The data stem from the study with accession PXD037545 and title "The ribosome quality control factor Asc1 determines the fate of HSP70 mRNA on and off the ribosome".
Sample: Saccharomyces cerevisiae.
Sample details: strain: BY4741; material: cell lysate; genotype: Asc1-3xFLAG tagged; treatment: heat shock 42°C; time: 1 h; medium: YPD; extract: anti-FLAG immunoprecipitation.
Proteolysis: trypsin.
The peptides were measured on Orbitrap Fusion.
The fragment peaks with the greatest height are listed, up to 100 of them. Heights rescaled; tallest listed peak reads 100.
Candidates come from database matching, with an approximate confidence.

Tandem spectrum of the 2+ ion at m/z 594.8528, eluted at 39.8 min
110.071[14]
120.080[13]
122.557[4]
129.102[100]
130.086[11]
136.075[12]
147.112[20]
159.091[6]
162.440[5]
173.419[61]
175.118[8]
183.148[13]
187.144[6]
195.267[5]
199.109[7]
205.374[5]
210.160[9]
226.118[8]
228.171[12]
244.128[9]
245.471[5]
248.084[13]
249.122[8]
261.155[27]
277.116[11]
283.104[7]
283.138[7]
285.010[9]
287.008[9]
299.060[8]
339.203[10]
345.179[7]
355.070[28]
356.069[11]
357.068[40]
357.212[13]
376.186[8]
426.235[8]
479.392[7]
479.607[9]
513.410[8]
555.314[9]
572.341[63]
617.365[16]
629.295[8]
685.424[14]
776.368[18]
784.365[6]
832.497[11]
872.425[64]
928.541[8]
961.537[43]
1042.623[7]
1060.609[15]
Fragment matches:
147.112  y(1)
261.155  y(2)
572.341  y(5)
685.424  y(6)
832.497  y(7)
961.537  y(8)
1060.609  y(9)
228.171  b(2)
357.212  b(3)
617.365  b(5)
928.541  b(8)
129.102  y(1)-H2O
130.086  y(1)-NH3
244.128  y(2)-NH3
555.314  y(5)-NH3
210.160  b(2)-H2O
339.203  b(3)-H2O
376.186  VEF internal
426.235  PTLN internal
120.080  imm(F)
Hits:
1. KVEFLPTLNK (confident)
PTMs: none | Calculated monoisotopic mass: 1187.6914 Da | Matched intensity: 48% | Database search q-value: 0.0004 | Protein's organism: Saccharomyces cerevisiae | Order taken from the database: P6-L8